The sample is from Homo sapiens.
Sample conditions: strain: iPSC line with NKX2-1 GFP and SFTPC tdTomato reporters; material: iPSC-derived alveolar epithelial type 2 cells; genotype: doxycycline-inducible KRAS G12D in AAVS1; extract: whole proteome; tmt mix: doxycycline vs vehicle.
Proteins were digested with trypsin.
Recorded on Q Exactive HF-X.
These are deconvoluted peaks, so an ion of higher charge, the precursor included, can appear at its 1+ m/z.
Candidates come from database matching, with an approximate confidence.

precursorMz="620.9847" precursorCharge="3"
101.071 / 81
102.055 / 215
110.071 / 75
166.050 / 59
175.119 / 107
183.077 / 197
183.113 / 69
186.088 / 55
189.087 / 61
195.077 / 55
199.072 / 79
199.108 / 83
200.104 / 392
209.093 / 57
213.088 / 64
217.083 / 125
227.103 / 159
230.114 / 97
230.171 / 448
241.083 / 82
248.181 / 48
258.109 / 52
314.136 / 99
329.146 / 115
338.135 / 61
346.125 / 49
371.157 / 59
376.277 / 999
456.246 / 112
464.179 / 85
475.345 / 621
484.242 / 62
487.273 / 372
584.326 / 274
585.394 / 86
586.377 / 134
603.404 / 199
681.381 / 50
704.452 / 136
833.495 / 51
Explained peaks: 376.277 -> y1 +K(tmt); 475.345 -> y2 +V; 603.404 -> y3 +Q; 704.452 -> y4 +T; 833.495 -> y5 +E; 200.104 -> b2 +AQ; 329.146 -> b3 +E; 585.394 -> y3-H2O; 586.377 -> y3-NH3; 183.077 -> b2-NH3; 189.087 -> int(ES-CO); 199.072 -> int(ES-H2O); 199.108 -> int(EP-CO); 209.093 -> int(EP-H2O); 217.083 -> int(ES); 227.103 -> int(EP); 230.114 -> int(TQ); 258.109 -> int(QE); 314.136 -> int(PES); 346.125 -> int(SEE); 371.157 -> int(PESG); 484.242 -> int(PESGL); 101.071 -> imm Q; 102.055 -> imm E; 230.171 -> cleaved tag
Shortlist:
#1 AQEPESGLSEETQVK(tmt), almost certain
Mods: a TMT 6/10/11-plex tag on K15; Chemical formula: C75[13C]4H130N19[15N]O31; Calculated mass: 1859.9315 Da; Precursor error: +0.4 ppm; Bond coverage: 7 of 14; Source protein: DNA-dependent protein kinase catalytic subunit (PRKDC, P78527); Position in protein: 4091-4105; Stretches of unproven order: A1-Q2, P4-E10